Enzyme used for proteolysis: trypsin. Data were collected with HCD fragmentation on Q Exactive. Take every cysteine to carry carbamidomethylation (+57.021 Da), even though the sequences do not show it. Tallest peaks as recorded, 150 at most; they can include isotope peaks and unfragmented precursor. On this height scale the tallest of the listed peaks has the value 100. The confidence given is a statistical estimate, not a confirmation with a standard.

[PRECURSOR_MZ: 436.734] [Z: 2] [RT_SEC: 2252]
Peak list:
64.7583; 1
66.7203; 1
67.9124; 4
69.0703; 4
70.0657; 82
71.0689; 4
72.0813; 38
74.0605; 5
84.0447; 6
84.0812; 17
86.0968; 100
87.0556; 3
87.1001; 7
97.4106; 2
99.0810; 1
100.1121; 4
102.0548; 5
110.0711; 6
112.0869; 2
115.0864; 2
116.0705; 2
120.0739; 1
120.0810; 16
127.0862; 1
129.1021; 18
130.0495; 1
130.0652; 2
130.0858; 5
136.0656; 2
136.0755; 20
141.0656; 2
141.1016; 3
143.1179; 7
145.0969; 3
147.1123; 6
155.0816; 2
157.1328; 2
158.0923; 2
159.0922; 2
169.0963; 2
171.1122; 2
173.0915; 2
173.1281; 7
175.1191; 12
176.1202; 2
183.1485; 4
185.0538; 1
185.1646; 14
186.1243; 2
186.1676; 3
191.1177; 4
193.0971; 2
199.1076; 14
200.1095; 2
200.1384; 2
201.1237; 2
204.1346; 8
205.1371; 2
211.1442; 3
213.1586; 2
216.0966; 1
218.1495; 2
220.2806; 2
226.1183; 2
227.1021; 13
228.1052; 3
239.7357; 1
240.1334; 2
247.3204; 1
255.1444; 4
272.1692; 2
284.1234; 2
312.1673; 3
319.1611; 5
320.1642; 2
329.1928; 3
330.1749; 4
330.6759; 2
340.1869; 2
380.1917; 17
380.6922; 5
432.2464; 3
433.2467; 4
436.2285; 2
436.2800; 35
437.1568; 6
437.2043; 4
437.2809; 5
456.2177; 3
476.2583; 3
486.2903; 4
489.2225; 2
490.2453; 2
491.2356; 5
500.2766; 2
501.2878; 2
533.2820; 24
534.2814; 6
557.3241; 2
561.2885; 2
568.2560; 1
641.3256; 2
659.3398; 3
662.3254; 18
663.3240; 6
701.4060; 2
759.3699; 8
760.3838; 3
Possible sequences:
#1 IPEGFGPR: 0.99
PTMs: none; Matched intensity: 53%; Precursor neutral mass: 871.453 Da; Order not fixed by the main ion series: none
Interpreted peaks:
86.0968 Imm-L/I
70.0657 Imm-P
533.2820 y5
662.3254 y6
380.1917 y7++
120.0810 Imm-F
199.1076 internal PE-CO
227.1021 internal PE
175.1191 y1
759.3699 y7
87.1001 Imm-L/I isotope
84.0447 Imm-E-H2O
534.2814 y5 isotope
663.3240 y6 isotope
380.6922 y7++ isotope
102.0548 Imm-E
255.1444 y2-NH3
71.0689 Imm-P isotope
183.1485 a2
312.1673 y3-NH3
228.1052 internal PE isotope
329.1928 y3
211.1442 b2
476.2583 y4
158.0923 y1-NH3
340.1869 b3
272.1692 y2
112.0869 Imm-R-NH3
200.1095 internal PE-CO isotope
284.1234 internal PEG
176.1202 y1 isotope
155.0816 internal GP
127.0862 internal GP-CO